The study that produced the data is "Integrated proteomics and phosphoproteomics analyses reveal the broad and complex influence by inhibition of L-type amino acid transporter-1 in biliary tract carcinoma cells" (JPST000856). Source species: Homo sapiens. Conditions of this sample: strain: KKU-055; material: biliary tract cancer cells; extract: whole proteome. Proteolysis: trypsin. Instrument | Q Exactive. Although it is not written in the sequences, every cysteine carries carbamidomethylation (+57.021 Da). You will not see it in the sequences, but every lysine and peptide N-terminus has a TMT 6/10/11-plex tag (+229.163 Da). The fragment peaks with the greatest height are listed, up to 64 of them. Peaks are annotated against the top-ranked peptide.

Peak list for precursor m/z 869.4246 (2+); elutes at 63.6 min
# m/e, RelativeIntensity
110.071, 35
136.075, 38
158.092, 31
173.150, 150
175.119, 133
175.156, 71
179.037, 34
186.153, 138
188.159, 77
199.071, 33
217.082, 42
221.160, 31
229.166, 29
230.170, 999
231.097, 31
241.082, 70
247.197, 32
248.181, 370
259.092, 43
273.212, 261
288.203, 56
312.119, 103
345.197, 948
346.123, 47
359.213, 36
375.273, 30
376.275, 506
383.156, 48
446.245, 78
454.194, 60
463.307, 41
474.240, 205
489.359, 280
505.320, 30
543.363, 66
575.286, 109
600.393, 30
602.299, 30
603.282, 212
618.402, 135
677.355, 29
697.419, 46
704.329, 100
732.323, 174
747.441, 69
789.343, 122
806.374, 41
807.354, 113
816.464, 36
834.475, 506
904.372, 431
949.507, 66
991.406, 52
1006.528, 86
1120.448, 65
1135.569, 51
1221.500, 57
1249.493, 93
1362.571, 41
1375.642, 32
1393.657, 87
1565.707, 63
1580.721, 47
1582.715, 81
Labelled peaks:
- 199.071: internal-SE-H2O
- 217.082: internal-SE
- 230.170: intact tag
- 231.097: internal-EE-CO
- 241.082: internal-EE-H2O
- 259.092: internal-EE
- 345.197: b1
- 346.123: internal-SEE
- 376.275: y1
- 446.245: a2
- 474.240: b2
- 489.359: y2
- 575.286: a3
- 600.393: y3-H2O
- 603.282: b3
- 618.402: y3
- 704.329: a4
- 732.323: b4
- 747.441: y4
- 789.343: b5
- 816.464: y5-H2O
- 834.475: y5
- 904.372: b6
- 949.507: y6
- 991.406: b7
- 1006.528: y7
- 1120.448: b8
- 1135.569: y8
- 1221.500: a9
- 1249.493: b9
- 1362.571: b10
- 1375.642: y10-H2O
- 1393.657: y10
Proposed peptide: N[Deamidated]EEEGN[Deamidated]SEEIK
Match probability: 99%
Chemical formula: C66[13C]8H118N14[15N]2O31; Mass error: -0.7 ppm; Explained intensity: 71%; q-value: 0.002; Taxon: Homo sapiens; Precursor neutral mass: 1736.835 Da; Stretches of unproven order: none